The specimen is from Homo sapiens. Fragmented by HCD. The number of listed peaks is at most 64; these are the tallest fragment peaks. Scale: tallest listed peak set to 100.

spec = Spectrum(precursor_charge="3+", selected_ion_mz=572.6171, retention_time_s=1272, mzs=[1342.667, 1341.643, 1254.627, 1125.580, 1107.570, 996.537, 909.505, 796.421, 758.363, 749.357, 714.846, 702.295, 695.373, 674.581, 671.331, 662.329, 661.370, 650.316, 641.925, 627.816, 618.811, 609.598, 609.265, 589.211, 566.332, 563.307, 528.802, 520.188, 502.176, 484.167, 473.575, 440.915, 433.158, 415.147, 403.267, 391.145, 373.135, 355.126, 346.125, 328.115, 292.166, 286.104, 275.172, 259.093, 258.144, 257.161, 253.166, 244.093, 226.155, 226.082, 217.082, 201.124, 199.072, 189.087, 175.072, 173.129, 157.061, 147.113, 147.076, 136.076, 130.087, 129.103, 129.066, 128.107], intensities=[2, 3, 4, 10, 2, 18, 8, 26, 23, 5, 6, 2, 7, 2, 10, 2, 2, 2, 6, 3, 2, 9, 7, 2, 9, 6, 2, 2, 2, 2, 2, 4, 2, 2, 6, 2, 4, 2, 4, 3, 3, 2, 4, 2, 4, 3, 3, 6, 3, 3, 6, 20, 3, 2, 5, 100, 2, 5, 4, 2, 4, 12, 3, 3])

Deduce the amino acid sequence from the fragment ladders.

Taking the precursor at m/z 572.6171 with its charge of 3+, we get a neutral mass of 1714.829 Da.

y ladder, starting at 19.018 for water plus a proton, read from the C-terminus:
y1 147.113: +128.095 = K
y2 275.172: +128.059 = Q
y3 403.267: +128.095 = K
y4 566.332: +163.065 = Y
y5 695.373: +129.041 = E
y6 796.421: +101.048 = T
y7 909.505: +113.084 = L/I
y8 996.537: +87.032 = S
y9 1125.580: +129.043 = E
y10 1254.627: +129.047 = E
y11 1341.643: +87.016 = S
Last y ion to whole peptide (MH+): 374.19 = unidentified residues

Partial sequence: [374.19]SEESLTEYKQK. Mass does not tell L from I, so L stands for either.

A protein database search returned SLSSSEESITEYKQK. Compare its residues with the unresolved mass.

374.19 Da is SLSS, whose residues add up to 374.180.
The whole peptide comes to 1714.826 Da, against 1714.829 measured.

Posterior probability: 99%
Ion assignments: y1-H2O (129.103); y1-NH3 (130.087); Imm-Y (136.076); int(SS-CO) (147.076); y1 (147.113); int(SS-H2O) (157.061); a2 (173.129); int(SS) (175.072); int(SE-CO) (189.087); int(SE-H2O) (199.072); b2 (201.124); int(SE) (217.082); y2-H2O (257.161); y2-NH3 (258.144); int(EE) (259.093); y2 (275.172); int(YK) (292.166); int(SEE-H2O) (328.115); int(SEE) (346.125); int(SSSE) (391.145); y3 (403.267); int(SSEE) (433.158); y4 (566.332); y10-H2O(2+) (618.811); y10(2+) (627.816); y11-H2O(2+) (662.329); y11(2+) (671.331); y5 (695.373); b7-H2O (702.295); y12(2+) (714.846); y13-H2O(2+) (749.357); y13(2+) (758.363); y6 (796.421); y7 (909.505); y8 (996.537); y9-H2O (1107.570); y9 (1125.580); y10 (1254.627); y11 (1341.643)